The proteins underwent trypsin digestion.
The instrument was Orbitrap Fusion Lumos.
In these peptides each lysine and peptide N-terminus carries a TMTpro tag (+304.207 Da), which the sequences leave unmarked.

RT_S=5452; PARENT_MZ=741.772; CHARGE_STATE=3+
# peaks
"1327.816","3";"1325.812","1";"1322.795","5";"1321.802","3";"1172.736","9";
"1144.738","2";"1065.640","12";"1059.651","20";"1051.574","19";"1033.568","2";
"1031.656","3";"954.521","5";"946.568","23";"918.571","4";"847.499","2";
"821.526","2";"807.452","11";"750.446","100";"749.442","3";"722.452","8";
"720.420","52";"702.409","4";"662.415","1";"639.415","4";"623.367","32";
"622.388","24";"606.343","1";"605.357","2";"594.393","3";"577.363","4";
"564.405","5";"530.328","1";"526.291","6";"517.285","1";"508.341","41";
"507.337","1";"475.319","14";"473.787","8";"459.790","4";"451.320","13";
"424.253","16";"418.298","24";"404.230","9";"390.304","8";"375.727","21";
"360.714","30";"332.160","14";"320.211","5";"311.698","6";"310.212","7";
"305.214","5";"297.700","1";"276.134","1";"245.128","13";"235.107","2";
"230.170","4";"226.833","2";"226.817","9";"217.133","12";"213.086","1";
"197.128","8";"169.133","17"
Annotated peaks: 451.320 (y1 +K) | 508.341 (y2 +G) | 623.367 (y3 +N[+0.9840]) | 720.420 (y4 +P) | 360.714 (y4^2+) | 807.452 (y5 +S) | 404.230 (y5^2+) | 954.521 (y6 +F) | 1051.574 (y7 +P) | 526.291 (y7^2+) | 418.298 (b1 +L) | 475.319 (b2 +G) | 622.388 (b3 +F) | 750.446 (b4 +Q) | 847.499 (b5 +P) | 946.568 (b6 +V) | 1059.651 (b7 +L) | 1172.736 (b8 +L) | 605.357 (y3-H2O) | 606.343 (y3-NH3) | 702.409 (y4-H2O) | 1033.568 (y7-H2O) | 517.285 (y7-H2O^2+) | 390.304 (a1) | 594.393 (a3) | 722.452 (a4) | 918.571 (a6) | 1031.656 (a7) | 1144.738 (a8) | 169.133 (internal PV-CO) | 197.128 (internal PV) | 213.086 (internal PN[+0.9840]) | 217.133 (internal PF-CO) | 235.107 (internal FS) | 245.128 (internal PF) | 276.134 (internal FQ) | 310.212 (internal PVL) | 332.160 (internal PFS) | 305.214 (cleaved tag)
Peptide call: LGFQPVLLPFSPN[+0.9840]GK (0.99)
Bond coverage: 14 of 14; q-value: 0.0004; Residues the ladder does not order: none